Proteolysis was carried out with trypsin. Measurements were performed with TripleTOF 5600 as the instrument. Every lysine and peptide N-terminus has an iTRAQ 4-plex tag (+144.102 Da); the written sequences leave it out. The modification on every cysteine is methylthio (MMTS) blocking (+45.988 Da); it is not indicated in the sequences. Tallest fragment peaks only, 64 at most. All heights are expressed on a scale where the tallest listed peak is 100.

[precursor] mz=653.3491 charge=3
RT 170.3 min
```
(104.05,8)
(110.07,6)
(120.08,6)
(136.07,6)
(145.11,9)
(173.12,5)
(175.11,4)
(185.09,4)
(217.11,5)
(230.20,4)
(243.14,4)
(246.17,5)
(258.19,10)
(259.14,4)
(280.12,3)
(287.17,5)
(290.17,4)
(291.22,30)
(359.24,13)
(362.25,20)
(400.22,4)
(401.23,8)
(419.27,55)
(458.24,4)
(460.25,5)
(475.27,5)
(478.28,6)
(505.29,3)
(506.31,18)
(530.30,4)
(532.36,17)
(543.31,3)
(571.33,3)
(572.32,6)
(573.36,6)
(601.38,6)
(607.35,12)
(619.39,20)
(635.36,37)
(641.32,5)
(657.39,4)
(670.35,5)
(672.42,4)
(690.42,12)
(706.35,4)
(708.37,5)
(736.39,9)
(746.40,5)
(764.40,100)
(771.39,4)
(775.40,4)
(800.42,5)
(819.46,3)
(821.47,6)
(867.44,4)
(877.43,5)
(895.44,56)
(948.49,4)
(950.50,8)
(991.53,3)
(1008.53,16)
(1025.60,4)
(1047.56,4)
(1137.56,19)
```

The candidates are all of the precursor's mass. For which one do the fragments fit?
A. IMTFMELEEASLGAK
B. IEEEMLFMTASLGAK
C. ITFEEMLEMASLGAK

It's C: ITFEEMLEMASLGAK.

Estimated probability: 99%
Marked peaks: 104.05 M immonium, 120.08 F immonium, 145.11 cleaved tag, 173.12 y2-NH3++, 230.20 a1, 258.19 b1, 291.22 y1, 359.24 b2, 362.25 y2, 419.27 y3, 506.31 b3, 532.36 y4, 601.38 y5-H2O, 619.39 y5, 635.36 b4, 672.42 y6-H2O, 690.42 y6, 764.40 b5, 821.47 y7, 867.44 a6, 877.43 b6-H2O, 895.44 b6, 950.50 y8, 1008.53 b7, 1137.56 b8